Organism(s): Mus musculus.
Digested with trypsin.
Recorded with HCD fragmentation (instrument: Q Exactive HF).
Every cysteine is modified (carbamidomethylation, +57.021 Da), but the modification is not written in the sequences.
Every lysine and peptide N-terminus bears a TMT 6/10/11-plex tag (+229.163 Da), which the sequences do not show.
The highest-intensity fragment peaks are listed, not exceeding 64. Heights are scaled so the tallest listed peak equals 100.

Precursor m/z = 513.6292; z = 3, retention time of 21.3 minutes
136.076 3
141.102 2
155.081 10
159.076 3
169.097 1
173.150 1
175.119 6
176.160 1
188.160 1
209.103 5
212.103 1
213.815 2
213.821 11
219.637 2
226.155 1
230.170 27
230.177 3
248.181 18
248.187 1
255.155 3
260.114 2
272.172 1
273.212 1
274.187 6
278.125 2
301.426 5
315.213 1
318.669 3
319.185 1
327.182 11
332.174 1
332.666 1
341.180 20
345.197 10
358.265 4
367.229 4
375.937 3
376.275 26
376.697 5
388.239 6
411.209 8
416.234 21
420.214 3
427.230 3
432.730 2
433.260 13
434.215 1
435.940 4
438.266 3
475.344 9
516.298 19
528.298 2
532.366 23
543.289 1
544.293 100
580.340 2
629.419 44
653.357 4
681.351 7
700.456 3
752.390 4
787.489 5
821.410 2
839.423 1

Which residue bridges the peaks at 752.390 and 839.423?
A difference of 87.033 is observed; it matches serine (S), residue mass 87.032.

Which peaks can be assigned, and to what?
544.293 [b3], 629.419 [y4], 230.170 [cleaved tag], 376.275 [y1], 532.366 [y3], 416.234 [b2], 341.180 [b4++], 516.298 [a3], 345.197 [b1], 155.081 [internal PG], 475.344 [y2], 411.209 [b6-H2O++], 681.351 [b4], 388.239 [a2], 787.489 [y6], 209.103 [internal HA], 376.697 [b5++], 358.265 [y1-H2O], 752.390 [b5], 653.357 [a4], 700.456 [y5], 159.076 [internal AS], 420.214 [b6++], 821.410 [b6-H2O], 141.102 [internal AP-CO], 315.213 [y4++], 169.097 [internal AP], 332.174 [b4-H2O++], 332.666 [b4-NH3++], 839.423 [b6]

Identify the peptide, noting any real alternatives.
{"DAQHASAPGVK": 0.99}

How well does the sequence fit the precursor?
theoretical_mz=513.6279; error=+2.6 ppm.

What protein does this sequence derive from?
RNA-binding protein 28 (Rbm28, Q8CGC6), residues 197 to 207.

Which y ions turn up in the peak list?
y1, y2, y3, y4, y5 and y6.

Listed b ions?
b1, b2, b3, b4, b5 and b6.